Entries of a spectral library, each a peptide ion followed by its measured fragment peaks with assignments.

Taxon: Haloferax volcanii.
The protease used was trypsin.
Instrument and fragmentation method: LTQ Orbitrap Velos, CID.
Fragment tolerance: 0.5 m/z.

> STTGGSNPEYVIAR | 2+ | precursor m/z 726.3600
<peaks>
moz 359.32 | rel 15 | id y3
moz 419.26 | rel 9
moz 455.27 | rel 6
moz 458.31 | rel 11 | id y4
moz 484.23 | rel 7
moz 502.33 | rel 9
moz 534.18 | rel 21
moz 551.26 | rel 6
moz 552.27 | rel 8
moz 559.21 | rel 10
moz 560.26 | rel 9
moz 569.24 | rel 10
moz 570.28 | rel 12
moz 577.36 | rel 11
moz 581.71 | rel 7 | id y11(2+)
moz 587.30 | rel 10 | id b7-18
moz 605.35 | rel 10 | id b7
moz 611.29 | rel 13
moz 616.48 | rel 7
moz 617.32 | rel 9
moz 620.39 | rel 18
moz 621.39 | rel 9
moz 623.53 | rel 25
moz 632.44 | rel 50 | id y12(2+)
moz 662.40 | rel 9
moz 664.39 | rel 13
moz 677.07 | rel 10
moz 681.57 | rel 8
moz 682.32 | rel 8
moz 683.08 | rel 7
moz 688.45 | rel 7
moz 690.54 | rel 12
moz 695.48 | rel 13
moz 698.44 | rel 10
moz 699.65 | rel 21
moz 700.41 | rel 8
moz 701.41 | rel 8
moz 708.20 | rel 99
moz 708.98 | rel 53
moz 715.39 | rel 9
moz 716.58 | rel 32
moz 717.54 | rel 36 | id prec-18(2+)
moz 719.47 | rel 33
moz 763.48 | rel 12
moz 818.40 | rel 10
moz 847.51 | rel 100 | id y7
moz 848.57 | rel 25 | id y7 M+1
moz 875.47 | rel 69
moz 876.42 | rel 20
moz 949.52 | rel 11
moz 950.68 | rel 7
moz 961.69 | rel 29 | id y8
moz 962.58 | rel 8 | id y8 M+1
moz 1033.50 | rel 6
moz 1038.58 | rel 20
moz 1039.65 | rel 7
moz 1048.62 | rel 11 | id y9
moz 1080.55 | rel 6
moz 1105.59 | rel 8 | id y10
moz 1125.58 | rel 16
moz 1162.66 | rel 15 | id y11
moz 1163.75 | rel 6 | id y11 M+1
moz 1193.69 | rel 8
moz 1239.66 | rel 10
</peaks>
Probability correct: 99%

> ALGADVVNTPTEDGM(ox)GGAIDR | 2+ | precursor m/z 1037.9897
<peaks>
moz 357.16 | rel 4
moz 382.23 | rel 5
moz 428.24 | rel 5 | id b5
moz 509.32 | rel 7 | id b6-18
moz 527.25 | rel 7 | id b6
moz 588.33 | rel 9 | id y6
moz 608.29 | rel 7
moz 626.38 | rel 17 | id b7
moz 723.44 | rel 8 | id b8-17
moz 724.40 | rel 4 | id b8-17 M+1
moz 740.44 | rel 9 | id b8
moz 792.48 | rel 12 | id y8
moz 793.60 | rel 6 | id y8 M+1
moz 805.47 | rel 4
moz 823.45 | rel 22 | id b9-18
moz 824.43 | rel 25 | id b9-17 or y16(2+)
moz 825.40 | rel 8
moz 841.48 | rel 22 | id b9
moz 842.29 | rel 5 | id b9 M+1
moz 873.03 | rel 5 | id y17-18(2+)
moz 907.54 | rel 18 | id y9
moz 908.53 | rel 6 | id y9 M+1
moz 915.39 | rel 4
moz 937.36 | rel 16
moz 938.33 | rel 4
moz 946.17 | rel 11 | id y19(2+)
moz 988.67 | rel 5
moz 995.18 | rel 5
moz 997.31 | rel 18
moz 998.27 | rel 6
moz 1002.37 | rel 4
moz 1006.27 | rel 19
moz 1007.16 | rel 5
moz 1011.86 | rel 4
moz 1012.64 | rel 5
moz 1016.18 | rel 4
moz 1019.85 | rel 8
moz 1020.68 | rel 34
moz 1021.55 | rel 7
moz 1137.74 | rel 4
moz 1151.76 | rel 4 | id b12-17
moz 1170.61 | rel 7
moz 1216.62 | rel 8 | id y12-18
moz 1234.61 | rel 100 | id y12
moz 1235.61 | rel 67 | id y12 M+1
moz 1236.65 | rel 17
moz 1283.72 | rel 6 | id b13
moz 1317.60 | rel 5 | id y13-18
moz 1335.66 | rel 44 | id y13
moz 1336.63 | rel 18 | id y13 M+1
moz 1337.52 | rel 9
moz 1431.81 | rel 17
moz 1432.71 | rel 9
moz 1433.75 | rel 12
moz 1449.71 | rel 56 | id y14
moz 1450.73 | rel 27 | id y14 M+1
moz 1451.80 | rel 8
moz 1530.80 | rel 6 | id y15-18
moz 1531.81 | rel 5
moz 1548.80 | rel 32 | id y15
moz 1549.81 | rel 17 | id y15 M+1
moz 1550.80 | rel 8
moz 1647.83 | rel 4 | id y16
moz 1655.47 | rel 5
</peaks>
Probability correct: 99%

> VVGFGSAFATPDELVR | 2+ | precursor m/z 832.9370
<peaks>
moz 501.36 | rel 6
moz 516.35 | rel 16 | id y4
moz 590.31 | rel 6 | id a7
moz 600.28 | rel 18 | id b7-18
moz 601.36 | rel 6
moz 618.30 | rel 16 | id b7
moz 631.37 | rel 14 | id y5
moz 702.41 | rel 7
moz 705.31 | rel 5 | id y13(2+)
moz 716.40 | rel 6
moz 717.42 | rel 12
moz 718.45 | rel 10
moz 719.38 | rel 9
moz 724.78 | rel 10
moz 725.52 | rel 12
moz 728.41 | rel 100 | id y6
moz 729.45 | rel 35 | id y6 M+1
moz 733.97 | rel 38 | id y14(2+)
moz 737.48 | rel 9
moz 747.33 | rel 18 | id b8-18
moz 748.40 | rel 9 | id b8-18 M+1
moz 752.68 | rel 5
moz 758.49 | rel 5
moz 761.60 | rel 5
moz 765.42 | rel 25 | id b8
moz 766.52 | rel 10 | id b8 M+1
moz 785.43 | rel 32
moz 786.39 | rel 10
moz 788.54 | rel 10
moz 800.54 | rel 5
moz 802.12 | rel 5
moz 805.17 | rel 7
moz 806.23 | rel 5
moz 811.32 | rel 10
moz 812.45 | rel 7
moz 815.13 | rel 32
moz 816.26 | rel 19
moz 817.65 | rel 12
moz 818.43 | rel 22 | id b9-18
moz 819.35 | rel 8 | id b9-18 M+1
moz 820.47 | rel 5
moz 821.28 | rel 7
moz 822.47 | rel 7
moz 823.87 | rel 17 | id prec-18(2+)
moz 824.55 | rel 12
moz 882.46 | rel 11 | id y8-18
moz 883.53 | rel 6
moz 900.51 | rel 77 | id y8
moz 901.53 | rel 33 | id y8 M+1
moz 902.67 | rel 7
moz 919.44 | rel 38 | id b10-18
moz 920.46 | rel 14 | id b10-18 M+1
moz 937.45 | rel 22 | id b10
moz 938.53 | rel 10 | id b10 M+1
moz 1029.59 | rel 13 | id y9-18
moz 1047.57 | rel 89 | id y9
moz 1048.53 | rel 36 | id y9 M+1
moz 1118.64 | rel 24 | id y10
moz 1119.55 | rel 9 | id y10 M+1
moz 1205.65 | rel 12 | id y11
moz 1262.75 | rel 25 | id y12
moz 1263.70 | rel 18 | id y12 M+1
moz 1466.78 | rel 7 | id y14
moz 1490.73 | rel 6 | id b15
</peaks>
Probability correct: 99%

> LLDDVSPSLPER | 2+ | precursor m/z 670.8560
<peaks>
moz 199.23 | rel 2
moz 227.15 | rel 2 | id b2
moz 330.04 | rel 3
moz 342.23 | rel 3 | id b3
moz 365.01 | rel 6
moz 401.22 | rel 37 | id y3
moz 402.23 | rel 3 | id y3 M+1
moz 415.22 | rel 2
moz 439.17 | rel 2 | id b4-18
moz 441.33 | rel 2
moz 442.36 | rel 2
moz 443.18 | rel 10 | id y8(2+)
moz 457.22 | rel 5 | id b4
moz 501.36 | rel 2
moz 510.25 | rel 4
moz 511.39 | rel 2
moz 512.24 | rel 2
moz 514.31 | rel 3 | id y4
moz 526.20 | rel 5
moz 528.29 | rel 11 | id a5
moz 529.26 | rel 2
moz 538.31 | rel 6 | id b5-18
moz 556.22 | rel 27 | id b5
moz 557.17 | rel 5 | id b5 M+1
moz 557.92 | rel 2
moz 597.29 | rel 2
moz 598.45 | rel 2
moz 601.32 | rel 3 | id y5
moz 614.14 | rel 2
moz 615.23 | rel 2 | id a6
moz 625.23 | rel 11 | id b6-18
moz 642.72 | rel 2
moz 643.34 | rel 25 | id b6
moz 644.49 | rel 3 | id b6 M+1
moz 649.23 | rel 2
moz 650.35 | rel 2
moz 652.17 | rel 4
moz 653.15 | rel 10
moz 658.72 | rel 2
moz 661.15 | rel 4
moz 661.94 | rel 10 | id prec-18(2+)
moz 698.37 | rel 65 | id y6
moz 699.45 | rel 13 | id y6 M+1
moz 740.45 | rel 2
moz 785.40 | rel 100 | id y7
moz 786.38 | rel 23 | id y7 M+1
moz 827.47 | rel 3 | id b8
moz 841.40 | rel 2
moz 884.45 | rel 11 | id y8
moz 885.37 | rel 3 | id y8 M+1
moz 897.67 | rel 5
moz 922.42 | rel 9 | id b9-18
moz 923.60 | rel 2 | id b9-18 M+1
moz 928.50 | rel 2
moz 939.89 | rel 3
moz 940.53 | rel 24 | id b9
moz 941.57 | rel 8 | id b9 M+1
moz 953.52 | rel 2
moz 999.47 | rel 8 | id y9
moz 1000.54 | rel 2 | id y9 M+1
moz 1114.53 | rel 27 | id y10
moz 1115.52 | rel 9 | id y10 M+1
moz 1166.61 | rel 2 | id b11
moz 1167.62 | rel 2 | id b11 M+1
</peaks>
Probability correct: 99%